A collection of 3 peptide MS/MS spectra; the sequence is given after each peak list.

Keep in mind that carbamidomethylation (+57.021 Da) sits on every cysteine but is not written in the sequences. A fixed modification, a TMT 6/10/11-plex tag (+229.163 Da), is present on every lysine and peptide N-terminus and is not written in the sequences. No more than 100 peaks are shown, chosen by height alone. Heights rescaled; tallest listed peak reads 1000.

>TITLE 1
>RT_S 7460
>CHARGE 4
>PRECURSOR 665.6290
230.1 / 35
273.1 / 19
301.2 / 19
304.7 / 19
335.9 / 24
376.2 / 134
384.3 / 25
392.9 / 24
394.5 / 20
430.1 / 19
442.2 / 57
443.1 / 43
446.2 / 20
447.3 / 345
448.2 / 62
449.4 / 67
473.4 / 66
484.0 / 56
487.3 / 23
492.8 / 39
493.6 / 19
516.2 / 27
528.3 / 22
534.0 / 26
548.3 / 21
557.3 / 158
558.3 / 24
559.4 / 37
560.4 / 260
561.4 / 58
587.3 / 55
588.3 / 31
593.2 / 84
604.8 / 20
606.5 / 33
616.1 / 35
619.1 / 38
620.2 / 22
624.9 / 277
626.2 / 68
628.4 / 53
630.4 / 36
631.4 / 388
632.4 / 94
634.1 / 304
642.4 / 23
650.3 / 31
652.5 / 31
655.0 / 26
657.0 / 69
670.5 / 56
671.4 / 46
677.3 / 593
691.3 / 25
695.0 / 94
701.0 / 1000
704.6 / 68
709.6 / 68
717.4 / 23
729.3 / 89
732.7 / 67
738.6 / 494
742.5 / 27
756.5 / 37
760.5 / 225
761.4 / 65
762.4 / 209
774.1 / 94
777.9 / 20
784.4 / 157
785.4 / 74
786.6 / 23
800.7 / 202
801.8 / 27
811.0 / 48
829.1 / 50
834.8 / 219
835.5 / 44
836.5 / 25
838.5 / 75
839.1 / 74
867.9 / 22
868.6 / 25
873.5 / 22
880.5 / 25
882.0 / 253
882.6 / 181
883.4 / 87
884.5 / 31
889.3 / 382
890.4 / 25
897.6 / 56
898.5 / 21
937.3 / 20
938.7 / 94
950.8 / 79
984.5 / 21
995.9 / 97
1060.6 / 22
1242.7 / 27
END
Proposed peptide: VNNLNVTEEKYHEALAK
Est. probability: 0.99
Cleavages seen: 13 of 16
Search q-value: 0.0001
Species: Rattus norvegicus
Cleavage: one end was not made by the enzyme
Explained peaks: [(376.2, "y1"), (447.3, "y2"), (560.4, "y3"), (631.4, "y4"), (760.5, "y5"), (897.6, "y6"), (1060.6, "y7"), (709.6, "y8 2+"), (774.1, "y9 2+"), (838.5, "y10 2+"), (889.3, "y11 2+"), (593.2, "y11 3+"), (938.7, "y12 2+"), (995.9, "y13 2+"), (670.5, "b4"), (784.4, "b5"), (984.5, "b7"), (1242.7, "b9"), (800.7, "b10 2+"), (882.0, "b11 2+"), (634.1, "b12 3+"), (677.3, "b13 3+"), (701.0, "b14 3+"), (738.6, "b15 3+"), (762.4, "b16 3+"), (742.5, "y5-H2O"), (557.3, "b3 or b8 2+"), (448.2, "y2 M+1"), (561.4, "y3 M+1"), (632.4, "y4 M+1"), (761.4, "y5 M+1"), (785.4, "b5 M+1"), (898.5, "y6 M+1")]

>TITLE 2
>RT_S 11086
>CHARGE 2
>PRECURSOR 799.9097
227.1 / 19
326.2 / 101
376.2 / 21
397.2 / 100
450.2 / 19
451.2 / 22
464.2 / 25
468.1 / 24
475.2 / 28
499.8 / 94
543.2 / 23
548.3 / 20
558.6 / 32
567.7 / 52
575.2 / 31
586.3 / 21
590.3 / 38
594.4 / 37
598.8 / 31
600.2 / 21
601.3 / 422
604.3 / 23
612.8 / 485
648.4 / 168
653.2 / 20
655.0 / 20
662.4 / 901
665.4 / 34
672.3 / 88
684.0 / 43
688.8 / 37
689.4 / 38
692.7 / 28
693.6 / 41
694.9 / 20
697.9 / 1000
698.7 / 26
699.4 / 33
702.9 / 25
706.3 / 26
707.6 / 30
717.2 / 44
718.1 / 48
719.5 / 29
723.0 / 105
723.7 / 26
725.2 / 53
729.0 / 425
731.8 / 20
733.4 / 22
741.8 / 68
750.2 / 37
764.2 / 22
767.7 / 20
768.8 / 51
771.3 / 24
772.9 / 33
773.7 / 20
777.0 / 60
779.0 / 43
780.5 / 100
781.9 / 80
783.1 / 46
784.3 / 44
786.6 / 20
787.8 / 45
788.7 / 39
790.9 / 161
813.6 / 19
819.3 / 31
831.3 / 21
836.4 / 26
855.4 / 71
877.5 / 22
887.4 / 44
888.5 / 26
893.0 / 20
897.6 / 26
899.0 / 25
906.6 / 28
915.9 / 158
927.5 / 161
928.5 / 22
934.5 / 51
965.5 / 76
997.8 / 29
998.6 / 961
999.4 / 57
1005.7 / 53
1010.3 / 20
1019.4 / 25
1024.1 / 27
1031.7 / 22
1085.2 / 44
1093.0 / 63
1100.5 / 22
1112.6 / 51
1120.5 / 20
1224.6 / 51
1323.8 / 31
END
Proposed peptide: NHIADFAPEVAW
Est. probability: 0.99
Cleavages seen: 8 of 11
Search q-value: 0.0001
Cleavage: one end was not made by the enzyme
Explained peaks: [(601.3, "y5"), (672.3, "y6"), (934.5, "y8"), (594.4, "b3"), (665.4, "b4"), (780.5, "b5"), (927.5, "b6"), (998.6, "b7"), (499.8, "b7 2+"), (1224.6, "b9"), (612.8, "b9 2+"), (1323.8, "b10"), (662.4, "b10 2+"), (697.9, "b11 2+"), (1100.5, "y10-H2O"), (648.4, "b4-NH3"), (790.9, "precursor-H2O 2+"), (928.5, "b6 M+1"), (999.4, "b7 M+1")]

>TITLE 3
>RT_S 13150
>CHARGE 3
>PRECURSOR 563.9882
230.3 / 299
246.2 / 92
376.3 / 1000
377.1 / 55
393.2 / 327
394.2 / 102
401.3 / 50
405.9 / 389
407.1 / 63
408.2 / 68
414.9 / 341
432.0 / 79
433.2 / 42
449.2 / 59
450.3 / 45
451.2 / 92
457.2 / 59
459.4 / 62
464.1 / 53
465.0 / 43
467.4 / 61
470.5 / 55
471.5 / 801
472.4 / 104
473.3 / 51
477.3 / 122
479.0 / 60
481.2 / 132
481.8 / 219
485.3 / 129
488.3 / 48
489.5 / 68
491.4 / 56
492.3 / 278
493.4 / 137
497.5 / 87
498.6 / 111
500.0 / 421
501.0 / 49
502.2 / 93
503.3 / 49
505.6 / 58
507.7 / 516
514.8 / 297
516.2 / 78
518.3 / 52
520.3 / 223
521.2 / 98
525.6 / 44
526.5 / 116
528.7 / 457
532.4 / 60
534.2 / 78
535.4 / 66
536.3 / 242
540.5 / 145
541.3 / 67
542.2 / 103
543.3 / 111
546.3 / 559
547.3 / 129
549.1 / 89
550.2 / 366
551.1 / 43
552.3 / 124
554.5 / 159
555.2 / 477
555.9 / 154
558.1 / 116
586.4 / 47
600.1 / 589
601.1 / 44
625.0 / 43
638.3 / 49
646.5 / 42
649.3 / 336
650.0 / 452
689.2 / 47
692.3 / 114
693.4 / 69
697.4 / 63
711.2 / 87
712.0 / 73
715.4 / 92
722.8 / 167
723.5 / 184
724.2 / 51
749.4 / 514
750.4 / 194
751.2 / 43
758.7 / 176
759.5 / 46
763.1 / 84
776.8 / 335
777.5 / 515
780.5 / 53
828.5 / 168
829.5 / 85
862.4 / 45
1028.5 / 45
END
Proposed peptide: GMPVTLIGEAVFAR
Est. probability: 0.99
Cleavages seen: 8 of 13
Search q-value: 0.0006
Cleavage: one end was not made by the enzyme
Explained peaks: [(246.2, "y2"), (393.2, "y3"), (492.3, "y4"), (692.3, "y6"), (749.4, "y7"), (862.4, "y8"), (432.0, "y8 2+"), (488.3, "y9 2+"), (715.4, "b5"), (828.5, "b6"), (471.5, "b7 2+"), (500.0, "b8 2+"), (600.1, "b10 2+"), (649.3, "b11 2+"), (722.8, "b12 2+"), (758.7, "b13 2+"), (697.4, "b5-H2O"), (558.1, "precursor-H2O 3+"), (394.2, "y3 M+1"), (750.4, "y7 M+1"), (829.5, "b6 M+1")]

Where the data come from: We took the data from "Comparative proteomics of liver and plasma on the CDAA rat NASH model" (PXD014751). The analysed material came from Rattus norvegicus. Rats were fed a choline-deficient L-amino acid-defined (CDAA) diet with cholesterol to induce NASH or a choline-supplemented (CSAA) control diet, and liver and plasma were profiled by TMT proteomics at 12 weeks to find fibrosis-predictive plasma biomarkers. Healthy and diseased animals were distributed equally across TMT plexes, and the results were integrated with liver RNA-Seq and histology. Experimental condition: strain: Han Wistar (RjHan:WI); time: 12 weeks on diet; diet: CDAA and CSAA animals mixed in one TMT plex. Digestion was done with trypsin. Acquisition details: instrument Orbitrap Fusion Lumos, fragmentation CID. Fragments were measured at unit resolution, so match them within 0.5 m/z.